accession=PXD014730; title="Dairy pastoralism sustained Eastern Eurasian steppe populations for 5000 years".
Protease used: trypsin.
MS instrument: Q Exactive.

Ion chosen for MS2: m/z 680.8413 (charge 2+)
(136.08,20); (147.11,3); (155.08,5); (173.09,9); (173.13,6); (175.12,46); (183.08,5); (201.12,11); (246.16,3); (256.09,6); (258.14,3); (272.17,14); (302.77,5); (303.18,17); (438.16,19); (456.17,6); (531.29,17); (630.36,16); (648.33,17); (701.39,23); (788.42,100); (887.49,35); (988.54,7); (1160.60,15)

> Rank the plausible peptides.
EADGTVSAVVEQR
Match confidence: 99%

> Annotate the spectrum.
mz,ion
173.09,a2
173.13,internal TV-CO
175.12,y1
183.08,b2-H2O
201.12,internal TV
258.14,internal GTV
303.18,y2
456.17,b5-H2O
531.29,y4
630.36,y5
701.39,y6
788.42,y7
887.49,y8
988.54,y9
1160.60,y11

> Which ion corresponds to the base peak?
mz=788.42; ion=y7; description=the last 7 residues (SAVVEQR), charge 1+